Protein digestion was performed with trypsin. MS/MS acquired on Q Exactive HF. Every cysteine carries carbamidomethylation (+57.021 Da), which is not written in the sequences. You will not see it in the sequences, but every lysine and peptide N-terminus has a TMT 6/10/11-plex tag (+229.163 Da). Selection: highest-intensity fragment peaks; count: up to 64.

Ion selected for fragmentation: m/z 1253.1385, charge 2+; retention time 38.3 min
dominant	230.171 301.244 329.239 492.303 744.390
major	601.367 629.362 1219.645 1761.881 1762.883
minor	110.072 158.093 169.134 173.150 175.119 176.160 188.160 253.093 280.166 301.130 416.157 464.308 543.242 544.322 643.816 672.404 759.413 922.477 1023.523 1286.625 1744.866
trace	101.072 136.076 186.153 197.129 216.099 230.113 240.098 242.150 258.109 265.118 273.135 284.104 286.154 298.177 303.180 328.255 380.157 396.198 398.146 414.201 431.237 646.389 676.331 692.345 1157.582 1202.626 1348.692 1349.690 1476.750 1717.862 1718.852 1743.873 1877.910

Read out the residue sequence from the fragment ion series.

The neutral mass of the precursor (m/z 1253.1385, 2+) is 2504.262 Da.

y series, reading in from the C-terminus, initial value water plus a proton (19.018):
y1 175.119: +156.101 = R
y2 303.180: +128.061 = Q
y3 431.237: +128.057 = Q
y4 544.322: +113.085 = L/I
y6 759.413: +215.091 = a mass that would fit N + T, or Q + S
y7 922.477: +163.064 = Y
y8 1023.523: +101.046 = T
y10 1219.645: +196.122 = a mass that would fit P + V
y11 1348.692: +129.047 = E
y12 1476.750: +128.058 = Q
y ion 1761.881: +285.131 = a mass that would fit E + R, or V + W
How far from the last y ion to MH+? 743.39 = a stretch of undetermined residues

b series, reading in from the N-terminus, initial value a proton (1.007):
b1 329.239: +328.232 = V with the terminal +229.16
b2 492.303: +163.064 = Y
b3 629.362: +137.059 = H
b4 744.390: +115.028 = D
b ion 1157.582: +413.192 = a stretch of undetermined residues
b ion 1286.625: +129.043 = E

These steps get as far as VYHD[285.131 Da]QE[196.122 Da]TY[215.091 Da]LQQR, leaving the gaps open. Each L may be isoleucine.

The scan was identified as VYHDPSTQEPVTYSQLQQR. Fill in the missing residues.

285.131 Da is PST, whose residues add up to 285.132.
196.122 Da is PV, whose residues add up to 196.121.
215.091 Da is SQ, whose residues add up to 215.091.
Peptide mass: 2504.250 Da (calculated).

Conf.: 99%
Peak identities: {"101.072": "imm(Q)", "110.072": "imm(H)", "136.076": "imm(Y)", "158.093": "y(1)-NH3", "169.134": "internal PV-CO", "175.119": "y(1)", "197.129": "internal PV", "216.099": "internal SQ", "230.113": "internal TQ", "230.171": "tag ion", "240.098": "internal QE-H2O", "242.150": "internal QL", "253.093": "internal HD", "258.109": "internal QE", "265.118": "internal TY", "273.135": "internal YH-CO", "280.166": "internal PVT-H2O", "286.154": "y(2)-NH3", "298.177": "internal PVT", "301.130": "internal YH", "301.244": "a(1)", "303.180": "y(2)", "329.239": "b(1)", "414.201": "internal PSTQ", "416.157": "internal YHD", "431.237": "y(3)", "464.308": "a(2)", "492.303": "b(2)", "543.242": "internal PSTQE", "544.322": "y(4)", "601.367": "a(3)", "629.362": "b(3)", "643.816": "b(9)++", "676.331": "internal PVTYSQ", "692.345": "b(10)++", "744.390": "b(4)", "759.413": "y(6)", "922.477": "y(7)", "1023.523": "y(8)", "1157.582": "b(8)", "1202.626": "y(10)-NH3", "1219.645": "y(10)", "1286.625": "b(9)", "1348.692": "y(11)", "1349.690": "y(11) 13C", "1476.750": "y(12)", "1743.873": "y(15)-H2O", "1744.866": "y(15)-NH3", "1761.881": "y(15)", "1762.883": "y(15) 13C"}